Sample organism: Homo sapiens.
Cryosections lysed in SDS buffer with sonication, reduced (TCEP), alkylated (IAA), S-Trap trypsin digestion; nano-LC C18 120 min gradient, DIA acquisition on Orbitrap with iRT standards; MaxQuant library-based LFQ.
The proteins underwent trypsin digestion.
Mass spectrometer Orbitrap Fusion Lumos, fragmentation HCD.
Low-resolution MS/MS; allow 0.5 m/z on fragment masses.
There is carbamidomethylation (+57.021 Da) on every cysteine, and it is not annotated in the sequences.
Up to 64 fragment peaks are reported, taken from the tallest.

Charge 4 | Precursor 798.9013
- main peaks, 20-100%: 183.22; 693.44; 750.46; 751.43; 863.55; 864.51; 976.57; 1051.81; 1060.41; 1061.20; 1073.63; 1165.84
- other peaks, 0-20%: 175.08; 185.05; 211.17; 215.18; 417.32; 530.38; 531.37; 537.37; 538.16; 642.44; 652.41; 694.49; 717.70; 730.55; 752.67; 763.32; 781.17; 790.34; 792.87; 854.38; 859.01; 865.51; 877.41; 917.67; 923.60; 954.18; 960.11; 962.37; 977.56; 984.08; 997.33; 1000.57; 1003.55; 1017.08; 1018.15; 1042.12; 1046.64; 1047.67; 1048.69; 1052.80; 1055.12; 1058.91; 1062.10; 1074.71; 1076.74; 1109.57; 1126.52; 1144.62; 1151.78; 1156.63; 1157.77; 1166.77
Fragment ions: y1 at 175.08, y3 at 417.32, y4 at 530.38, y9(2+) at 537.37, y5 at 693.44, y5 iso1 at 694.49, y6 at 750.46, y6 iso1 at 751.43, b14(2+) at 859.01, y7 at 863.55, y7 iso1 at 864.51, b7 at 877.41, b16(2+) at 960.11, b8 or y8 at 976.57, b18(2+) at 1017.08, b19-H2O(2+) at 1051.81, b19(2+) at 1060.41, y9 at 1073.63, y9 iso1 at 1074.71, b21-H2O(2+) at 1156.63, b21(2+) at 1165.84
Likeliest peptide: VNKDCIFVAWDRPDSDGGSPIIGYLIER
Match probability: 0.99
Modifications: only the fixed ones
Molecular formula: C142H218N38O44S
Error: +1.6 ppm
Intensity explained: 56%
Cleavages seen: 11 of 27
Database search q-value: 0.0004
Source protein: Titin (TTN, Q8WZ42)